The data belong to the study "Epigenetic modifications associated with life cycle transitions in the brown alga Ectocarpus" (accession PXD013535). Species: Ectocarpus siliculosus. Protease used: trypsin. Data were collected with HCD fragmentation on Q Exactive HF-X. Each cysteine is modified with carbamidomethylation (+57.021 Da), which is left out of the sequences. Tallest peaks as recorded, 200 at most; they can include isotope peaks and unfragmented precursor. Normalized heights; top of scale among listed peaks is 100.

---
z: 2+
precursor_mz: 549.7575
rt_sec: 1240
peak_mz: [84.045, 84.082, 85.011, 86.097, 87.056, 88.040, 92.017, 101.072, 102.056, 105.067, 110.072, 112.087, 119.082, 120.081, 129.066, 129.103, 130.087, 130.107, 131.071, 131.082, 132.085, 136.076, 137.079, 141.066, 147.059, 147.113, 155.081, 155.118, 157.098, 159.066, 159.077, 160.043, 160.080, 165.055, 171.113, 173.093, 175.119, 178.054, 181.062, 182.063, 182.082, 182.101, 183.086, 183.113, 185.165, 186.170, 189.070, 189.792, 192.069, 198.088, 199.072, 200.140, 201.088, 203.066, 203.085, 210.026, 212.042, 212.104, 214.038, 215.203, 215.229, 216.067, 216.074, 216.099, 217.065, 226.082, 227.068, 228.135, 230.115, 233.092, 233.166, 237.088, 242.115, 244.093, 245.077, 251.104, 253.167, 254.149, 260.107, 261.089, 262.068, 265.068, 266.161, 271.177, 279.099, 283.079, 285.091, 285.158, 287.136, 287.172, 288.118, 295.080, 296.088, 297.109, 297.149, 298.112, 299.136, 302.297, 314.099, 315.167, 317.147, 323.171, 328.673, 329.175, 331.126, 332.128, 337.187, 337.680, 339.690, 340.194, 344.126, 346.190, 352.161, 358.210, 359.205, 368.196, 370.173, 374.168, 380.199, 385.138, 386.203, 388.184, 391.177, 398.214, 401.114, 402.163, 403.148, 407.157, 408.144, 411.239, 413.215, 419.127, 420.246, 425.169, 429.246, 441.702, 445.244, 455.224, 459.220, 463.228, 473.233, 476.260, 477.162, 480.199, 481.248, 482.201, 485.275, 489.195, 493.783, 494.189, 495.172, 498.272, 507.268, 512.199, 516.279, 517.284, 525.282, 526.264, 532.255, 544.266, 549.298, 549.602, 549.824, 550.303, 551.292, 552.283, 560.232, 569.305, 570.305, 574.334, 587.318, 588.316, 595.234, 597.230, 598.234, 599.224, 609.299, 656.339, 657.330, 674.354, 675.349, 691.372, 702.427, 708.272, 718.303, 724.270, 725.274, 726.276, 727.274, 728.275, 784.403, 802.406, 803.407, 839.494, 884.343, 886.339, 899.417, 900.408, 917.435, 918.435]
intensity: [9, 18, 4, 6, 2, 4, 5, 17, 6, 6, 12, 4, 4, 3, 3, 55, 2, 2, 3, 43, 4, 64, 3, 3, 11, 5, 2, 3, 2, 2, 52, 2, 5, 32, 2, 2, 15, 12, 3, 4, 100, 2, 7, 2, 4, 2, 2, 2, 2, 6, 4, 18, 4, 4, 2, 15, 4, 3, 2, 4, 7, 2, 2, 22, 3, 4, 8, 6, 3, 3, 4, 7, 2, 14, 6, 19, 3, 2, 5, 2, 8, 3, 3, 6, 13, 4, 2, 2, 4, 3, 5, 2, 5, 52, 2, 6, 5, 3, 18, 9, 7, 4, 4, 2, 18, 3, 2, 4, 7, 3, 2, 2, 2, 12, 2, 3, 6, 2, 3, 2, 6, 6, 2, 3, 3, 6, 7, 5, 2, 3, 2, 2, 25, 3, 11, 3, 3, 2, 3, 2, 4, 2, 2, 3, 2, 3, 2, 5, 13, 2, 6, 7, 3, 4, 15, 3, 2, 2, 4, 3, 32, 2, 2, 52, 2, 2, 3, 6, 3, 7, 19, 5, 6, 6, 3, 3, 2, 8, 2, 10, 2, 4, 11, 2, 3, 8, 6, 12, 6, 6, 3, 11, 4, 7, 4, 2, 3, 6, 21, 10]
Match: AKASASASQDY
Estimated confidence: secure, 99%
Formula: C45H71N13O19; Monoisotopic mass: 1097.4989 Da; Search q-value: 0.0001; Protein: Histone H2A (Esi_0298_0026, D7FVQ5); Order taken from the database: A1-K2
What each peak is: imm(Q-NH3) 84.045; imm(K-NH3) 84.082; imm(D) 88.040; imm(Q) 101.072; imm(Y) 136.076; imm(Y) iso1 137.079; y(1) 182.082; y(1) iso1 183.086; b(2)-NH3 183.113; b(2) 200.140; int ASA-H2O 212.104; int ASA 230.115; b(3)-H2O 253.167; b(3)-NH3 254.149; b(3) 271.177; y(2)-H2O 279.099; b(7)-H2O²⁺ 285.158; int ASQ 287.136; int KAS 287.172; y(2) 297.109; y(2) iso1 298.112; int ASAS 317.147; b(8)-H2O²⁺ 328.673; b(8)-H2O²⁺ iso1 329.175; int SQD 331.126; int SQD iso1 332.128; b(8)²⁺ 337.680; b(4) 358.210; int SASQ 374.168; int ASQD 402.163; y(3)-H2O 407.157; y(3)-NH3 408.144; b(5)-H2O 411.239; y(3) 425.169; b(5) 429.246; b(10)²⁺ 459.220; y(4)-H2O 494.189; y(4)-NH3 495.172; b(6)-H2O 498.272; y(4) 512.199; b(6) 516.279; b(6) iso1 517.284; b(7)-H2O 569.305; b(7)-H2O iso1 570.305; b(7) 587.318; b(7) iso1 588.316; b(8)-H2O 656.339; b(8) 674.354; b(9)-H2O 784.403; b(9) 802.406; b(9) iso1 803.407; b(10)-H2O 899.417; b(10)-NH3 900.408; b(10) 917.435; b(10) iso1 918.435